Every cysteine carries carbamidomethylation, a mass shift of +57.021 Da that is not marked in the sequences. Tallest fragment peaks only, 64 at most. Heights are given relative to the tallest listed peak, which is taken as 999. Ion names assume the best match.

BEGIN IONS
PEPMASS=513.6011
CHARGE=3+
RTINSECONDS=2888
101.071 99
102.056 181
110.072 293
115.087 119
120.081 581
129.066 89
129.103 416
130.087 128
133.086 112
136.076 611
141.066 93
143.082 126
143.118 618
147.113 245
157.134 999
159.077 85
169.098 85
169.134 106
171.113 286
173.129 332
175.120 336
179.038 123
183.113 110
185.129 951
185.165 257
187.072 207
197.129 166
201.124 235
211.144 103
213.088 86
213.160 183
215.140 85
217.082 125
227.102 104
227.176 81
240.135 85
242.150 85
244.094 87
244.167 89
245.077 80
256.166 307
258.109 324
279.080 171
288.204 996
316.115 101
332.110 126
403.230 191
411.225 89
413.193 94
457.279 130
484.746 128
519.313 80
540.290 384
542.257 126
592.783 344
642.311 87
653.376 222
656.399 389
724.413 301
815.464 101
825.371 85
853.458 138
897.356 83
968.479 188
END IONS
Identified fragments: {"y1": 175.120, "y2": 288.204, "y3": 403.230, "y4": 540.290, "y5": 653.376, "y6": 724.413, "y7": 853.458, "y8": 968.479, "y8^2": 484.746, "y9^2": 542.257, "y10^2": 592.783, "y11^2": 642.311, "b2": 185.129, "b3": 256.166, "a2": 157.134, "int(AA-CO)": 115.087, "int(AA)": 143.082, "int(AV-CO)": 143.118, "int(AV)": 171.113, "int(VT-CO)": 173.129, "int(VT-H2O)": 183.113, "int(VT)": 201.124, "int(TD)": 217.082, "int(AAV)": 242.150, "int(DE)": 245.077, "int(DEA)": 316.115, "int(TDD)": 332.110, "imm(E)": 102.056, "imm(H)": 110.072}
First choice: LAAVTDDEALHDLR (prob. 0.99)
Mods: none
Elemental formula: C65H107N19O24
Monoisotopic mass: 1537.7736 Da
Bonds covered: 12 of 13
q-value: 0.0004
Measured neutral mass: 1537.781 Da
Order not shown by the fragments: L1-A2

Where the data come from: The peptides result from digestion with trypsin. Recorded with HCD fragmentation (instrument: Q Exactive).